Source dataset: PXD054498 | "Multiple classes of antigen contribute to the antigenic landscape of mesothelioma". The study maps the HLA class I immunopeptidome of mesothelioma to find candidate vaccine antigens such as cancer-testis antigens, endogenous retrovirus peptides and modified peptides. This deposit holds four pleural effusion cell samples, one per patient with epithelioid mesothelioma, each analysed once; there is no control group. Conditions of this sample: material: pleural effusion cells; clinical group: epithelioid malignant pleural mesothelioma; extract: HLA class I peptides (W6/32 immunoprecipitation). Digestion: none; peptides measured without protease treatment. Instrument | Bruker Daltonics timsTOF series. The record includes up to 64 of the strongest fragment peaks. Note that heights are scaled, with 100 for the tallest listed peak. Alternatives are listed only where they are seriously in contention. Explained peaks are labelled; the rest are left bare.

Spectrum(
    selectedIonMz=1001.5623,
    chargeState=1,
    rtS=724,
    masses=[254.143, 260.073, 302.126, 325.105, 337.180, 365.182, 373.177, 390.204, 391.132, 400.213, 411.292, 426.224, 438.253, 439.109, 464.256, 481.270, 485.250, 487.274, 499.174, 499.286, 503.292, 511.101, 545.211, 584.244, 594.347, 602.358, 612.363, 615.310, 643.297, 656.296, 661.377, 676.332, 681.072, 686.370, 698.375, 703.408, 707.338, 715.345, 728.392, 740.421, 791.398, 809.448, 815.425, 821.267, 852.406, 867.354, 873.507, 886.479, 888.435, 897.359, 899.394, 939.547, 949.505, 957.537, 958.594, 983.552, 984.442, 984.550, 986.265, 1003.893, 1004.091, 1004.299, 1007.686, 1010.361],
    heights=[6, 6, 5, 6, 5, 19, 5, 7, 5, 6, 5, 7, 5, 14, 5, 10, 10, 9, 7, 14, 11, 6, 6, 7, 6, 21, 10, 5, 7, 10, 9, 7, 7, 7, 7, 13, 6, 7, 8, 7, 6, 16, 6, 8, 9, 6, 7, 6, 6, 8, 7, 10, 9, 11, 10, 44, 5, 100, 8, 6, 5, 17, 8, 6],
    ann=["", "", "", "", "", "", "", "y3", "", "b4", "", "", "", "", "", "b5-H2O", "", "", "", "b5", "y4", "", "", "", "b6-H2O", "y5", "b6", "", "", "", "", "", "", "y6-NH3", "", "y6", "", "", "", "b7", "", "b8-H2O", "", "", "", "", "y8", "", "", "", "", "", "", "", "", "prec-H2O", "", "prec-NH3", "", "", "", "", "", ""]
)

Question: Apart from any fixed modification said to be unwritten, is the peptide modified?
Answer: No reportable modification.

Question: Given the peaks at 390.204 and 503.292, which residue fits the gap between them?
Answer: A difference of 113.088 is observed; it matches leucine or isoleucine (L/I), residue mass 113.084.

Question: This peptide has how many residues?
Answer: The peptide has 9 residues.

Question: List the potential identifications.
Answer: QVATVIQSR
Estimated confidence: very strong